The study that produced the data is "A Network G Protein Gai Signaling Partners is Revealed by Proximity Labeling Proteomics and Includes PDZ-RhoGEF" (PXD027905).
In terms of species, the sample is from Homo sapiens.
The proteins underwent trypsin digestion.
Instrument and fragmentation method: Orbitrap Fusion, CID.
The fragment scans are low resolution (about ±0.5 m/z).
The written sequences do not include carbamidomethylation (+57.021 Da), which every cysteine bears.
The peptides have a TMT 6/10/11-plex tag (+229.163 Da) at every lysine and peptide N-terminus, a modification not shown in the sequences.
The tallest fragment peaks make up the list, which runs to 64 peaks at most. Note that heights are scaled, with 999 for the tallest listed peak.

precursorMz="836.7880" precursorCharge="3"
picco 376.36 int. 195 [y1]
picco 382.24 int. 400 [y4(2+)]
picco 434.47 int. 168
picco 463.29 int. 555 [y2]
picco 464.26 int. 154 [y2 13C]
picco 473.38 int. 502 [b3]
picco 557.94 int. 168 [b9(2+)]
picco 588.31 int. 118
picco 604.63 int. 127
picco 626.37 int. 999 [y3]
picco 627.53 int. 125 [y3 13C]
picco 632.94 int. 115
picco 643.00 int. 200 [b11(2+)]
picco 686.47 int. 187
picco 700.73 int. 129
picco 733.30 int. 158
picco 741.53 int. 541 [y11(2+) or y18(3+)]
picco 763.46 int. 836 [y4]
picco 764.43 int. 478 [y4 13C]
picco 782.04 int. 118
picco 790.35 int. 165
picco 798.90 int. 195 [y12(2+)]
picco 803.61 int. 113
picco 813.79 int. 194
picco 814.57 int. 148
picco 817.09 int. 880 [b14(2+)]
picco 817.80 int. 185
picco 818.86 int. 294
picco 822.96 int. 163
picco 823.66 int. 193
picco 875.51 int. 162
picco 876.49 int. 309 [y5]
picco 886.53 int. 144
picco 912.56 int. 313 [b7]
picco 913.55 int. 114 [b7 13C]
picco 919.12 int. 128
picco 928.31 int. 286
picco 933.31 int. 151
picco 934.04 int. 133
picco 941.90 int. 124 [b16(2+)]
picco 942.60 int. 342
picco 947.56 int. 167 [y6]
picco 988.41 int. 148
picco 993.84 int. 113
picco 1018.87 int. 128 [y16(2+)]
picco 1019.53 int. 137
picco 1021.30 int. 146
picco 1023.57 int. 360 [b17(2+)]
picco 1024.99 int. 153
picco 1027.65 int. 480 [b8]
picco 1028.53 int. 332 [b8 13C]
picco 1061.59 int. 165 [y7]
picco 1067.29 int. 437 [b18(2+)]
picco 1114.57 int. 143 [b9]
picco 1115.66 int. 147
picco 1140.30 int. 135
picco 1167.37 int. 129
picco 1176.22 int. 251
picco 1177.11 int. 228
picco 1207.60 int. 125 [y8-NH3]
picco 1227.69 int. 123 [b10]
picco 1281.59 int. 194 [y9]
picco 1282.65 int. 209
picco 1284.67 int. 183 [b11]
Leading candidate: GADLNLVDSLGYNALHYSK
Certainty: 0.99
PTMs: only the fixed ones; Error: -0.2 ppm; Explained intensity: 63%; Cleavages seen: 13 of 18; Protein's organism: Homo sapiens